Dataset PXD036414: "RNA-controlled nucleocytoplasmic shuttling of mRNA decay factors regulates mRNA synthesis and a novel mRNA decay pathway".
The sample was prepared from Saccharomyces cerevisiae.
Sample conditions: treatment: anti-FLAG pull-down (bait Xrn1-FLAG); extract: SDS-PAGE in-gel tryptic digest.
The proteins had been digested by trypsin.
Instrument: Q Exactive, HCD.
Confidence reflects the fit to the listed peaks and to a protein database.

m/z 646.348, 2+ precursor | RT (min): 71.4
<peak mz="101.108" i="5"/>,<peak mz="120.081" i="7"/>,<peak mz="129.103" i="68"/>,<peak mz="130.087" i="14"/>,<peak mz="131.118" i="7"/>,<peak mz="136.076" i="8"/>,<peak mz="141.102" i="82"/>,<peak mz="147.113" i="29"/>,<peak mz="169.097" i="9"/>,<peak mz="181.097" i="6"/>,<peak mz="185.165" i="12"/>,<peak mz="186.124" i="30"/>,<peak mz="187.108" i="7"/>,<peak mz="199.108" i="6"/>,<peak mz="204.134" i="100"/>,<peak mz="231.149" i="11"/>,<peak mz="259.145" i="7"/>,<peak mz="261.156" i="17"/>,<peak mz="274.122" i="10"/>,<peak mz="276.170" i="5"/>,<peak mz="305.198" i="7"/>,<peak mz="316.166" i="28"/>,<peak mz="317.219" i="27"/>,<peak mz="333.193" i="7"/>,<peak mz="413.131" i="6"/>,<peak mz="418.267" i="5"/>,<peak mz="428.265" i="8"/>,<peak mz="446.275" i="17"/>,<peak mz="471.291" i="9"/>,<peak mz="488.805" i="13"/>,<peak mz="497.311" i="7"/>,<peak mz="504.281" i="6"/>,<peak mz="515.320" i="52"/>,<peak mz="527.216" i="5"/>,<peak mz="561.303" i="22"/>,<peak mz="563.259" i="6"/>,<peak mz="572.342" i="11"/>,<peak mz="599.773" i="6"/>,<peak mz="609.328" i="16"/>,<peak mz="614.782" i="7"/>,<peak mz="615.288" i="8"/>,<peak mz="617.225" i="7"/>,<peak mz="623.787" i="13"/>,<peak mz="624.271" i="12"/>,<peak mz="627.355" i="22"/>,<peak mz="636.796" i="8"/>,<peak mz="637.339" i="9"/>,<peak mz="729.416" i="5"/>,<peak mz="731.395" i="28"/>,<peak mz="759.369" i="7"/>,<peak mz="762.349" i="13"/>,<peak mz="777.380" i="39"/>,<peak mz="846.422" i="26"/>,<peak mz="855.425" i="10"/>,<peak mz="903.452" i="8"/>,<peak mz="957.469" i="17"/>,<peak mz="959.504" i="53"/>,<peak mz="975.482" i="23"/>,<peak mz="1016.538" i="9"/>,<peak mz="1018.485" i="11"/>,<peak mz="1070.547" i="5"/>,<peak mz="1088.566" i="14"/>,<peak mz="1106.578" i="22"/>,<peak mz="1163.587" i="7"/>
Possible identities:
1. K(cam)FLDSEPTIGK 60%
2. (cam)-KFLDSEPTIGK 30%
Localization is not certain.
Organism: Saccharomyces cerevisiae; Neutral mass: 1290.681 Da
Identified fragments (best match): imm. K 101.108, imm. F 120.081, y1-H2O 129.103, y1-NH3 130.087, y1 147.113, int(PT-H2O) 181.097, y2-H2O 186.124, y2-NH3 187.108, int(PT) 199.108, y2 204.134, a2 305.198, b2-NH3 316.166, y3 317.219, b2 333.193, y4 418.267, b3-H2O 428.265, b3 446.275, y5-H2O 497.311, y5 515.320, b4 561.303, p-H2O²⁺ 637.339, y7 731.395, b6-H2O 759.369, b6 777.380, y8 846.422, b8-H2O 957.469, y9 959.504, b8 975.482, b9-H2O 1070.547, b9 1088.566, y10 1106.578